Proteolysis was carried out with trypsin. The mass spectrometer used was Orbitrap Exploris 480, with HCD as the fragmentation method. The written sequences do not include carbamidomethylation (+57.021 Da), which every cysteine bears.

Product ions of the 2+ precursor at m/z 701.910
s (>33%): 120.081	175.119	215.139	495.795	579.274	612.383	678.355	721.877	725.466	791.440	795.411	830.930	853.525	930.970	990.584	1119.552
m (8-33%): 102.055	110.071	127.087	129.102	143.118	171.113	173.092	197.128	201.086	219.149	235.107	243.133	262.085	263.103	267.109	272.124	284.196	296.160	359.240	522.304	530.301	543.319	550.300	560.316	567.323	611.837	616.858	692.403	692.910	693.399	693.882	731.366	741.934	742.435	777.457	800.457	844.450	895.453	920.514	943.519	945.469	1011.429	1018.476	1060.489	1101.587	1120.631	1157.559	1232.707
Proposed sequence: AVLEHQLPGVAIR (confident, 99%)
Elemental formula: C63H107N19O17
Organism: Rhizobium leguminosarum
Neutral mass: 1401.805 Da
Stretches of unproven order: A1-V2, P8-V10, A11-I12
Explained peaks:
* 612.383 = y6
* 215.139 = int. LE-CO
* 853.525 = y8
* 725.466 = y7
* 990.584 = y9
* 495.795 = y9^2
* 791.440 = b7
* 678.355 = b6
* 175.119 = y1
* 616.858 = y11^2
* 243.133 = int. LE
* 171.113 = b2
* 110.071 = imm H
* 693.399 = precursor-NH3^2
* 550.300 = b5
* 284.196 = b3
* 522.304 = a5
* 143.118 = a2
* 692.910 = precursor-H2O^2
* 560.316 = y10^2
* 102.055 = imm E
* 1232.707 = y11
* 359.240 = y3
* 267.109 = int. EH